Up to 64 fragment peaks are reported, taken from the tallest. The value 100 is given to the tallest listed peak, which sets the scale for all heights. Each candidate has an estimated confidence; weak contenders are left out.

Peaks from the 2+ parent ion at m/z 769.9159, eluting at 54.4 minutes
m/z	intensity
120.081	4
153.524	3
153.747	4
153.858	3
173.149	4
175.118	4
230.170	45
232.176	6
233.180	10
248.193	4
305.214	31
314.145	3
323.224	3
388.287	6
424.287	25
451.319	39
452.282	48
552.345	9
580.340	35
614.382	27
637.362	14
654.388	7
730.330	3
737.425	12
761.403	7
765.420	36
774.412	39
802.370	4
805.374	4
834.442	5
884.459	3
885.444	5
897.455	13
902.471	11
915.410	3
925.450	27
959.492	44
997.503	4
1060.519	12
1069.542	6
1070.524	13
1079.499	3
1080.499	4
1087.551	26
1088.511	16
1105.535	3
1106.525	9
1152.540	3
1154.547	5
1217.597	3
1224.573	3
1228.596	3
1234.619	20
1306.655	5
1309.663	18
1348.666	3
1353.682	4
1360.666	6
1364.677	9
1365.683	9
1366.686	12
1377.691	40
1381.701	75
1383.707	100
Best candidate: (+304.21)-FQGQC(+57.02)YK(+304.21)
How sure: 0.99
PTMs: a TMTpro tag on the N-terminus, carbamidomethylation on C5 and a TMTpro tag on K7 | Calculated mass: 1537.8208 Da | Mass error: -2.3 ppm | From protein: Versican core protein (VCAN, P13611) | Protein's organism: Homo sapiens
Peaks accounted for:
452.282 b1
959.492 y5
451.319 y1
774.412 y3
765.420 b4
580.340 b2
305.214 whole tag
925.450 b5
614.382 y2
1087.551 y6
424.287 a1
1088.511 b6
637.362 b3
897.455 a5
737.425 a4
1060.519 a6
902.471 y4
552.345 a2
761.403 prec-17^2
885.444 y4-17
120.081 immonium F
314.145 int. QGQ
884.459 y4-18

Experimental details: The sample comes from Homo sapiens. Proteins were subjected to digestion with trypsin. Which instrument and fragmentation? Orbitrap Exploris 480 and HCD.